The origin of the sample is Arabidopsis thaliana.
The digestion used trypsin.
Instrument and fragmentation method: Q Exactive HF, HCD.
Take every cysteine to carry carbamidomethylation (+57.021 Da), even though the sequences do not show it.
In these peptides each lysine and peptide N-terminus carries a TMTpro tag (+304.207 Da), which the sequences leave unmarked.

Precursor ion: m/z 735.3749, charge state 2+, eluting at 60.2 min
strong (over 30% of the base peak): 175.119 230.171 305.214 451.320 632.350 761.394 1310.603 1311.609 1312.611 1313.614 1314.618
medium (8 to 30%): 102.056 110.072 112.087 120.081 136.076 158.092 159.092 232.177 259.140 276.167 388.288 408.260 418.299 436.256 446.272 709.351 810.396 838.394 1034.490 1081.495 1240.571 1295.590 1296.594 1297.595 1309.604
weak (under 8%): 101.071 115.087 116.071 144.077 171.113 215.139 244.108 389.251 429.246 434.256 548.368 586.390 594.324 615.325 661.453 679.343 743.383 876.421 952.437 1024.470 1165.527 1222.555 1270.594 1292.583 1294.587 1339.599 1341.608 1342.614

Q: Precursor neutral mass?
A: The m/z less the proton mass (1.00728), all multiplied by 2, is 1468.735 Da.

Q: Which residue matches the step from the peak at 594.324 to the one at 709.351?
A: Observed difference: 115.027. Matching residue: aspartate (D). Residue mass: 115.027.

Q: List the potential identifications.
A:
- MGTDEWGLTR | 99%

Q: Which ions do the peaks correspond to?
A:
* 102.06 = E immonium
* 112.09 = R-17 immonium
* 158.09 = y1-17
* 159.09 = W immonium
* 175.12 = y1
* 259.14 = y2-17
* 276.17 = y2
* 305.21 = intact tag
* 389.25 = y3
* 408.26 = a1
* 429.25 = y4-17
* 436.26 = b1
* 446.27 = y4
* 594.32 = b3
* 615.33 = y5-17
* 632.35 = y5
* 709.35 = b4
* 743.38 = y6-18
* 761.39 = y6
* 810.40 = a5
* 838.39 = b5
* 876.42 = y7
* 1024.47 = b6
* 1034.49 = y9
* 1081.50 = b7

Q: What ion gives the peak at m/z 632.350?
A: The peak at m/z 632.350 is assigned to y5, which represents the last 5 residues (WGLTR), charge 1+.

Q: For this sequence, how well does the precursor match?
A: A theoretical m/z of 735.3725 puts the error at +3.2 ppm.